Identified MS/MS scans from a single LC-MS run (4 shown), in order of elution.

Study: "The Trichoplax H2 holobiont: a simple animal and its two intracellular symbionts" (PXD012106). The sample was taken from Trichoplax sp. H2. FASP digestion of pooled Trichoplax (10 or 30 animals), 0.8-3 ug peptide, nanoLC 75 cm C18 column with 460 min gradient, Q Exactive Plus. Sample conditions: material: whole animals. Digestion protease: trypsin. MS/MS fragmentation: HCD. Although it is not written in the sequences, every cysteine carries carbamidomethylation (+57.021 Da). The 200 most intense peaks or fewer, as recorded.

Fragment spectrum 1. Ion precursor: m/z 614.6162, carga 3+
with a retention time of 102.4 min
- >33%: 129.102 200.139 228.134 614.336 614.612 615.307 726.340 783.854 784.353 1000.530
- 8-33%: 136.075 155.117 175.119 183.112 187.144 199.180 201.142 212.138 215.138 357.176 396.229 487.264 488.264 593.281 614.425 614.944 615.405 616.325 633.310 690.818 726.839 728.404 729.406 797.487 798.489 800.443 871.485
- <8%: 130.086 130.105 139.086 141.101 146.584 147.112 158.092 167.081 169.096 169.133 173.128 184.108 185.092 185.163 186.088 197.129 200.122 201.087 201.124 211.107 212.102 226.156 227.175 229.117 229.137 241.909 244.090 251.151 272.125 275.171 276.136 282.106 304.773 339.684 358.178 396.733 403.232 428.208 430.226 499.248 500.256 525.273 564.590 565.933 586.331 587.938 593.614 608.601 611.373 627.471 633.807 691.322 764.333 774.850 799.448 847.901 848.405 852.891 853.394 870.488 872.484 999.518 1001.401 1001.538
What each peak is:
| m/z | ion |
|---|---|
| 175.119 | y1 +R |
| 339.684 | y5 2+ |
| 396.229 | y6 2+ +I |
| 525.273 | y8 2+ +EE |
| 633.310 | y10 2+ +SE |
| 690.818 | y11 2+ +D |
| 726.340 | y12 2+ +A |
| 783.854 | y13 2+ +D |
| 847.901 | y14 2+ +K |
| 276.136 | b2 +M(ox)K |
| 158.092 | y1-NH3 |
| 774.850 | y13-H2O 2+ |
| 212.138 | b2-CH4SO |
| 593.281 | prec-CH4SO 3+ |
| 614.612 | prec 3+ |
| 396.733 | y6 2+ 13C |
| 593.614 | prec-CH4SO 3+ 13C |
| 614.944 | prec 3+ 13C |
| 633.807 | y10 2+ 13C |
| 691.322 | y11 2+ 13C |
| 726.839 | y12 2+ 13C |
| 784.353 | y13 2+ 13C |
| 848.405 | y14 2+ 13C |
Candidate: M(ox)KDADSEEEIREAFR
Reliability: almost certain
PTMs: oxidation on M1; Intensity explained: 36%; Measured neutral mass: 1840.827 Da
Likely interfering peptide: NIEAAIQPNTR (2+), giving b2 228.134, b3 357.176, y4 487.264, b5 499.248, y6 728.404, y9 999.518

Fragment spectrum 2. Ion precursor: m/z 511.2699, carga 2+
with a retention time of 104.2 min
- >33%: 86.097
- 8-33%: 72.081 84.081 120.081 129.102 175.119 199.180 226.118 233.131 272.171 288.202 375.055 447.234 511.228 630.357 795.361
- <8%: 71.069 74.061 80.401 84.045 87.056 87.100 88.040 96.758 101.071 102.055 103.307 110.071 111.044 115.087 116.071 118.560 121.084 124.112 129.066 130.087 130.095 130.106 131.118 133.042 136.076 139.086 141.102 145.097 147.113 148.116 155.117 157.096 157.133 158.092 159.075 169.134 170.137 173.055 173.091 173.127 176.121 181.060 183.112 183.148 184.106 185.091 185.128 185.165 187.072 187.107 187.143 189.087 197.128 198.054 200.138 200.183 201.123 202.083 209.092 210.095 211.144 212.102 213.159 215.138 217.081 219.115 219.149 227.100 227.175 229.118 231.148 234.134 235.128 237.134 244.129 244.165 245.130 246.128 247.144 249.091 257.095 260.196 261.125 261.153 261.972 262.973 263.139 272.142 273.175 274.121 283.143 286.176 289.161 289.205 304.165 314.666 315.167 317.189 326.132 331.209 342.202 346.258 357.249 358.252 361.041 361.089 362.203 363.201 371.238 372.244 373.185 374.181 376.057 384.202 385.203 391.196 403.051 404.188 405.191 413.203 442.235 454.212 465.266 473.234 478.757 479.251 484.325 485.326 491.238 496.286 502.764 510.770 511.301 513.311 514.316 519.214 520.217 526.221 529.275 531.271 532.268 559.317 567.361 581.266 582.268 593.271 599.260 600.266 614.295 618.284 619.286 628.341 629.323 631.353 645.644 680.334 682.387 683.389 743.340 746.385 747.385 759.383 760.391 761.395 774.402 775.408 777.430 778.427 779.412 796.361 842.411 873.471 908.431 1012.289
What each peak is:
| m/z | ion |
|---|---|
| 175.119 | y1 +R |
| 289.161 | y2 +N |
| 581.266 | y4 +YE |
| 680.334 | y5 +V |
| 795.361 | y6 +D |
| 227.175 | b2 +II |
| 342.202 | b3 +D |
| 158.092 | y1-NH3 |
| 199.180 | a2 |
| 72.081 | Imm-V |
| 84.045 | Imm-E-H2O |
| 86.097 | Imm-L/I |
| 87.056 | Imm-N |
| 88.040 | Imm-D |
| 102.055 | Imm-E |
| 136.076 | Imm-Y |
| 87.100 | Imm-L/I 13C |
| 176.121 | y1 13C |
| 200.183 | a2 13C |
| 582.268 | y4 13C |
| 796.361 | y6 13C |
Candidate: IIDVYENR
Reliability: almost certain
PTMs: none; Intensity explained: 35%; Measured neutral mass: 1020.525 Da

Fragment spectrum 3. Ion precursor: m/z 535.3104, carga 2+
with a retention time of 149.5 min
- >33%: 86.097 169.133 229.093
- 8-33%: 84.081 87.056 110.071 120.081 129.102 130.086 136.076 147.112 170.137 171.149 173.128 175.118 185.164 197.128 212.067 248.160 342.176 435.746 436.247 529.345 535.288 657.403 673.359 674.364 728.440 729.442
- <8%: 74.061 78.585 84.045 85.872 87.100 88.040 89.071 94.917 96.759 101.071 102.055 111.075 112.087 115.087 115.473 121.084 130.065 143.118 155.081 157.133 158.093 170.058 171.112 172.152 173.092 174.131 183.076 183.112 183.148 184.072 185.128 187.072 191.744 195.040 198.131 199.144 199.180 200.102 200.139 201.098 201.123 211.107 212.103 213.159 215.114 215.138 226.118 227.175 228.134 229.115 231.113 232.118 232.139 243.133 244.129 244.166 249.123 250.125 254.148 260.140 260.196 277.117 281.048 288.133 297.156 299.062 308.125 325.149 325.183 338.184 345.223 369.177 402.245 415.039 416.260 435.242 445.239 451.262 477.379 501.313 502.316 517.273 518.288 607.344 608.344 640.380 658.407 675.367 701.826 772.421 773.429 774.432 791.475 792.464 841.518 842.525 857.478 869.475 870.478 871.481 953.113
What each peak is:
| m/z | ion |
|---|---|
| 175.118 | y1 +R |
| 232.139 | y2 +G |
| 345.223 | y3 +L |
| 416.260 | y4 +A |
| 529.345 | y5 +I |
| 657.403 | y6 +Q |
| 728.440 | y7 +A |
| 841.518 | y8 +I |
| 229.093 | b2 +NN |
| 342.176 | b3 +I |
| 158.093 | y1-NH3 |
| 215.114 | y2-NH3 |
| 640.380 | y6-NH3 |
| 212.067 | b2-NH3 |
| 325.149 | b3-NH3 |
| 87.056 | a1 |
| 201.098 | a2 |
| 84.045 | Imm-Q-NH3 |
| 86.097 | Imm-L/I |
| 101.071 | Imm-Q |
| 112.087 | Imm-R-NH3 |
| 87.100 | Imm-L/I 13C |
| 658.407 | y6 13C |
| 729.442 | y7 13C |
| 842.525 | y8 13C |
Candidate: NNIAQIALGR
Reliability: almost certain
PTMs: none; Intensity explained: 39%; Measured neutral mass: 1068.606 Da

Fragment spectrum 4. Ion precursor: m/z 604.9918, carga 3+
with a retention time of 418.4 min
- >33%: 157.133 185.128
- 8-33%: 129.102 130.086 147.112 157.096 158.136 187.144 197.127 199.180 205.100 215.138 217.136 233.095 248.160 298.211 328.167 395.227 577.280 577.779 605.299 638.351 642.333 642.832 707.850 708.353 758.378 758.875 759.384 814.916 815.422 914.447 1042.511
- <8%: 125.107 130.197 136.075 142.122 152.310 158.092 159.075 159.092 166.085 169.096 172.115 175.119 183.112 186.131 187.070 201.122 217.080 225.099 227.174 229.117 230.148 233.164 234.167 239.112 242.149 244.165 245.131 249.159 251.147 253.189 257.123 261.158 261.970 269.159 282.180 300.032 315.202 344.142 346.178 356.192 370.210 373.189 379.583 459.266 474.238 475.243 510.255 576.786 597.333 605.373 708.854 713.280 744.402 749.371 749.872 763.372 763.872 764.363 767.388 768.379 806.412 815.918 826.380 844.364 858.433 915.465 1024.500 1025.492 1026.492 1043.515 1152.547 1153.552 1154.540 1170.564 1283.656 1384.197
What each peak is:
| m/z | ion |
|---|---|
| 147.112 | y1 +K |
| 248.160 | y2 +T |
| 395.227 | y3 +F |
| 510.255 | y4 +D |
| 638.351 | y5 +K |
| 767.388 | y6 +E |
| 914.447 | y7 +F |
| 1042.511 | y8 +Q |
| 1170.564 | y9 +Q |
| 1283.656 | y10 +I |
| 642.333 | y10 2+ |
| 707.850 | y11 2+ +M |
| 758.378 | y12 2+ +T |
| 814.916 | y13 2+ +L |
| 185.128 | b2 +AL |
| 298.211 | b3 +L |
| 129.102 | y1-H2O |
| 130.086 | y1-NH3 |
| 230.148 | y2-H2O |
| 749.371 | y6-H2O |
| 1024.500 | y8-H2O |
| 1025.492 | y8-NH3 |
| 1152.547 | y9-H2O |
| 1153.552 | y9-NH3 |
| 576.786 | y9-H2O 2+ |
| 577.280 | y9-NH3 2+ |
| 806.412 | y13-NH3 2+ |
| 157.133 | a2 |
| 187.144 | int. LT-CO |
| 197.127 | int. LT-H2O |
| 199.180 | int. LL-CO |
| 205.100 | int. TM-CO |
| 215.138 | int. LT |
| 217.136 | int. MI-CO |
| 227.174 | int. LL |
| 233.095 | int. TM |
| 242.149 | int. IQ |
| 245.131 | int. MI |
| 257.123 | int. QQ |
| 328.167 | int. LTM-H2O |
| 346.178 | int. LTM |
| 370.210 | int. IQQ |
| 373.189 | int. MIQ |
| 474.238 | int. TMIQ |
| 158.136 | a2 13C |
| 186.131 | b2 13C |
| 577.779 | y9-NH3 2+ 13C |
| 642.832 | y10 2+ 13C |
| 708.353 | y11 2+ 13C |
| 708.854 | y11 2+ 13C2 |
| 758.875 | y12 2+ 13C |
| 815.422 | y13 2+ 13C |
| 815.918 | y13 2+ 13C2 |
| 1026.492 | y8-NH3 13C |
| 1043.515 | y8 13C |
Candidate: ALLTMIQQFEKDFTK
Reliability: almost certain
PTMs: none; Intensity explained: 79%; Measured neutral mass: 1811.954 Da